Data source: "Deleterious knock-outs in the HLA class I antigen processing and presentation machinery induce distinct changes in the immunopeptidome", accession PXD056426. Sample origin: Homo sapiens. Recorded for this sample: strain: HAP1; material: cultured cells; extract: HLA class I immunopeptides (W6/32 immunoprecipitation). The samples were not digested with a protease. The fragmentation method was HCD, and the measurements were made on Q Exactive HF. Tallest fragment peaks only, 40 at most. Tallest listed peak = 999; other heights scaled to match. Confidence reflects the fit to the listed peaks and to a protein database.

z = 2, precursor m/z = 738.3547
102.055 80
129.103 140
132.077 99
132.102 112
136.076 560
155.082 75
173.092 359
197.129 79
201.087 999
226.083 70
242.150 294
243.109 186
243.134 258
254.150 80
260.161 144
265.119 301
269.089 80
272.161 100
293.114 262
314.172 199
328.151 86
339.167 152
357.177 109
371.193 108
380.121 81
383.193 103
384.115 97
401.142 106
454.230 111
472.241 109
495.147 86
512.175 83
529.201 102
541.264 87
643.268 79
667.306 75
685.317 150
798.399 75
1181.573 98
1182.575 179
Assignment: AELGTSGSIDGNNQL
Conf.: probable
Also possible: nothing close
Modified residues: none
Theoretical neutral mass: 1474.6900 Da
Precursor error: +3.3 ppm
Share of listed intensity explained: 57%
Protein: Eukaryotic translation initiation factor 2 subunit 2 (EIF2S2, P20042)
Protein positions: 242-256
Observed mass: 1474.695 Da
Residues whose order the peaks leave open: A1-E2, S6-N13
Explained peaks:
102.055 80 imm E
129.103 140 none
132.077 99 none
132.102 112 y1
136.076 560 none
155.082 75 none
173.092 359 a2
197.129 79 none
201.087 999 b2
226.083 70 none
242.150 294 y2-H2O
243.109 186 NQ internal
243.134 258 y2-NH3
254.150 80 LGT-H2O internal
260.161 144 y2
265.119 301 none
269.089 80 none
272.161 100 LGT internal
293.114 262 none
314.172 199 b3
328.151 86 none
339.167 152 none
357.177 109 y3-NH3
371.193 108 b4
380.121 81 none
383.193 103 none
384.115 97 none
401.142 106 DGNN internal
454.230 111 b5-H2O
472.241 109 b5
495.147 86 none
512.175 83 none
529.201 102 none
541.264 87 b6-H2O
643.268 79 y6-NH3
667.306 75 none
685.317 150 b8-H2O
798.399 75 b9-H2O
1181.573 98 none
1182.575 179 none